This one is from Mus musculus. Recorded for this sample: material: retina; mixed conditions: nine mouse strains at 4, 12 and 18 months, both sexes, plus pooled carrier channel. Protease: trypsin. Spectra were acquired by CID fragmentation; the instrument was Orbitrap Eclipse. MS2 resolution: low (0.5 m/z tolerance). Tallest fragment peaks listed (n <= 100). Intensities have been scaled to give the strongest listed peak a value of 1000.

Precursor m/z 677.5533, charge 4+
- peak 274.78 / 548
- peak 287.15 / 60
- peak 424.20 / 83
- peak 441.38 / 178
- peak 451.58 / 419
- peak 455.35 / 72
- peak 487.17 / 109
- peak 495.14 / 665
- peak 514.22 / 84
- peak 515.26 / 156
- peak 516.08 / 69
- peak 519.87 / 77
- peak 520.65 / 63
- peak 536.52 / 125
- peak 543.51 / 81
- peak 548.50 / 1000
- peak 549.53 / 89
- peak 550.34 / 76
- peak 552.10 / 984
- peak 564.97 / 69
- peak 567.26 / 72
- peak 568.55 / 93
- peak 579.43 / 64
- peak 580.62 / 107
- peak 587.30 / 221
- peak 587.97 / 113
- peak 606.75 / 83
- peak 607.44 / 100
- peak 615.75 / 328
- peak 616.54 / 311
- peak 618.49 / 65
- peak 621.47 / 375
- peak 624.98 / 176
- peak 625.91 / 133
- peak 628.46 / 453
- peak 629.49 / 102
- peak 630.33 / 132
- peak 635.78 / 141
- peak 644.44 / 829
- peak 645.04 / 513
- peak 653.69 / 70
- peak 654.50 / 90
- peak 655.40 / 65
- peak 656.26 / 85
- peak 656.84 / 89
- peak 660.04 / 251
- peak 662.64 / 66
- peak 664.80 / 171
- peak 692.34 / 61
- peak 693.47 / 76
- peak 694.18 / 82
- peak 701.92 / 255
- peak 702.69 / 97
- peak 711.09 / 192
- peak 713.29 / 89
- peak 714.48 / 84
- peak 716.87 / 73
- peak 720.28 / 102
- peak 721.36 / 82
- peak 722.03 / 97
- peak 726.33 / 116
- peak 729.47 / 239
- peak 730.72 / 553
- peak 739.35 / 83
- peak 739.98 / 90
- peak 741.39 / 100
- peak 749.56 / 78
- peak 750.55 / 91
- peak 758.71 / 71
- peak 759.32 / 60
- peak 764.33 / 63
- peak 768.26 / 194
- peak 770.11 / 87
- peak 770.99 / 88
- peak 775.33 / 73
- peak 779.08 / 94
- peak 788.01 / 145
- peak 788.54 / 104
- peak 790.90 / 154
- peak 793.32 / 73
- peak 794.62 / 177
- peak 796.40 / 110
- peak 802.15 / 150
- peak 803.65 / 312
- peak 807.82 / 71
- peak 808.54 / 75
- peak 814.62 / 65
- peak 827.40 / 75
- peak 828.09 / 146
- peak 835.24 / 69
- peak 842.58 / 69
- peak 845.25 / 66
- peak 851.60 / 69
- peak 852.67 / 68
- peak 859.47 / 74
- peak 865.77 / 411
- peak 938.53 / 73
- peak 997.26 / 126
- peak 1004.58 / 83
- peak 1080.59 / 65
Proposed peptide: [+42.0106]-MLNNLTDC[+57.0215]EDGDGGANPGDGNPK[+304.2071]
Conf.: confident, 99%
Calculated mass: 2706.1822 Da
Backbone bonds with an ion: 14 of 22
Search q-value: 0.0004
Fragment assignments: 274.78 is y2(2+), 287.15 is b2, 451.58 is y1, 495.14 is y7(2+), 515.26 is b4, 516.08 is b4 iso1, 548.50 is y2, 549.53 is y2 iso1, 552.10 is y8(2+), 628.46 is b5, 629.49 is b5 iso1, 662.64 is y3, 701.92 is y12(2+) or b12-18(2+), 711.09 is b12(2+), 729.47 is b6, 730.72 is y13(2+), 739.35 is b13(2+), 788.01 is y14(2+), 803.65 is b15(2+), 1004.58 is b8, 1080.59 is b21(2+)